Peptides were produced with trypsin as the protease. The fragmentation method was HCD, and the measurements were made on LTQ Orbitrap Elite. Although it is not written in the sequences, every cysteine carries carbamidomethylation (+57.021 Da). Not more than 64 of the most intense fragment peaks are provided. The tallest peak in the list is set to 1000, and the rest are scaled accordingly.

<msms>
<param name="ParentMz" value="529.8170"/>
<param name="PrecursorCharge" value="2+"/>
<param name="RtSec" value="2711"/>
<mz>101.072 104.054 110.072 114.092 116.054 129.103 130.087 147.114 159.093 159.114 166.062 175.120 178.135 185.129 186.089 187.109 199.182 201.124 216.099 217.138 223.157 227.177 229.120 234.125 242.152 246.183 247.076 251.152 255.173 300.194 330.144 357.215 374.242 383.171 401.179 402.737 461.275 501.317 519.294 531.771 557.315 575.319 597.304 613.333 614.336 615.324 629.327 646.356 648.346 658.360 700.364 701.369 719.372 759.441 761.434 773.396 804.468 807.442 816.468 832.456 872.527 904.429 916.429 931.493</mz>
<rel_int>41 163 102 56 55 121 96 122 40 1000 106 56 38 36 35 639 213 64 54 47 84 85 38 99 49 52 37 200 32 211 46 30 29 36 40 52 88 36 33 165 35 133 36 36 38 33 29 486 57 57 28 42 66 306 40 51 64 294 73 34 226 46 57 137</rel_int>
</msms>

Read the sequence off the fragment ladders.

Taking the precursor at m/z 529.8170 with its charge of 2+, we get a neutral mass of 1057.619 Da.

Reading the y ions from the C-terminus, with water plus a proton (19.018) as the start:
y1 147.114: +128.096 = K
y2 246.183: +99.069 = V
y3 374.242: +128.059 = Q
y4 461.275: +87.033 = S
y5 575.319: +114.044 = N
y6 646.356: +71.037 = A
y7 759.441: +113.085 = L/I
y8 872.527: +113.086 = L/I
Final y -> MH+: 186.10 = a gap that could be S + V

Take a proton (1.007) as the start and read the b series from the N-terminus:
b2 187.109: +186.102 = a gap that could be S + V
b3 300.194: +113.085 = L/I

These singly charged ions give only part of the sequence: <gap 186.102>LLANSQVK. Any L could be I.

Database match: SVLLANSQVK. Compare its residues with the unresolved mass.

Gap 186.102 -> SV (186.100)
The peptide's calculated mass is 1057.613 Da.

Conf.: 0.99
Peaks accounted for: 159.114 [a2], 187.109 [b2], 646.356 [y6], 759.441 [y7], 872.527 [y8], 199.182 [internal LL-CO], 300.194 [b3], 575.319 [y5], 147.114 [y1], 129.103 [y1-H2O], 130.087 [y1-NH3], 461.275 [y4], 227.177 [internal LL], 216.099 [internal SQ], 246.183 [y2], 330.144 [internal NSQ], 101.072 [Q immonium], 401.179 [internal ANSQ], 185.129 [internal LA], 186.089 [internal AN], 357.215 [y3-NH3], 374.242 [y3], 629.327 [y6-NH3]